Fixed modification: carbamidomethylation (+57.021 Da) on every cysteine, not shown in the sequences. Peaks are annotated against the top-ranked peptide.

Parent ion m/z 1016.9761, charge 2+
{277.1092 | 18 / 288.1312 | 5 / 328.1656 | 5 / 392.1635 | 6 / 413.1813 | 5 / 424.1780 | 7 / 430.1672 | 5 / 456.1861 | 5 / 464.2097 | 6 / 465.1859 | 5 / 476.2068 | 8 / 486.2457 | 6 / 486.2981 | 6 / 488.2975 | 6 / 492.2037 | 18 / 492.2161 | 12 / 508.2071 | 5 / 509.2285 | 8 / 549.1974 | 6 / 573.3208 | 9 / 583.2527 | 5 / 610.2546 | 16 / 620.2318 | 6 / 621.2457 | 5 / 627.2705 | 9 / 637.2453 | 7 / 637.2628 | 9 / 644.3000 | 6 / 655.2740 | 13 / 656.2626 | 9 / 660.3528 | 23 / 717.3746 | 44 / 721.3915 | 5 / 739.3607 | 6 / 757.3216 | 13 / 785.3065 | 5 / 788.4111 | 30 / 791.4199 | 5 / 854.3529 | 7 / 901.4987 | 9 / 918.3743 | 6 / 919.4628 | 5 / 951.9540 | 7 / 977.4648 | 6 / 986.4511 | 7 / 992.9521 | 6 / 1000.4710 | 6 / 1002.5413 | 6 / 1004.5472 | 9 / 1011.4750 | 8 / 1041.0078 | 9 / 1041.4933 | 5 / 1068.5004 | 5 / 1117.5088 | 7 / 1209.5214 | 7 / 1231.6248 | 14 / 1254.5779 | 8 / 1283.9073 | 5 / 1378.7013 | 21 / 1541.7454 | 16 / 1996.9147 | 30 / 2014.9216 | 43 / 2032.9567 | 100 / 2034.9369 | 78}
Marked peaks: 486.2981 = y4; 573.3208 = y5 +S; 660.3528 = y6 +S; 717.3746 = y7 +G; 788.4111 = y8 +A; 901.4987 = y9 +L; 1002.5413 = y10 +T; 1231.6248 = y12 +DN; 1378.7013 = y13 +F; 1541.7454 = y14 +Y; 492.2037 = b4; 655.2740 = b5 +Y; 637.2628 = b5-H2O; 785.3065 = b6-NH3; 464.2097 = a4
Putative peptide: EFNTYFDNTLAGSSPIEK
Est. probability: 99%
Next best: none in contention
Modified residues: none; Elemental formula: C91H133N21O32; Monoisotopic mass: 2031.9426 Da; Share of listed intensity explained: 29%; Protein match: Uncharacterized protein (Fjoh_1486, A5FJV6); Organism: Flavobacterium johnsoniae; Precursor neutral mass: 2031.938 Da

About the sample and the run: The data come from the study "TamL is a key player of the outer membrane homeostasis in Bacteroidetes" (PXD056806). Species: Flavobacterium johnsoniae. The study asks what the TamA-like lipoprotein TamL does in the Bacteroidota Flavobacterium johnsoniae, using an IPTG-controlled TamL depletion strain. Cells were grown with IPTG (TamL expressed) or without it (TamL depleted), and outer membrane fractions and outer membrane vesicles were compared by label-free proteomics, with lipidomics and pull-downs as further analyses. Sample conditions: medium: CYE medium. Proteins were digested with trypsin. The data come from timsTOF Pro.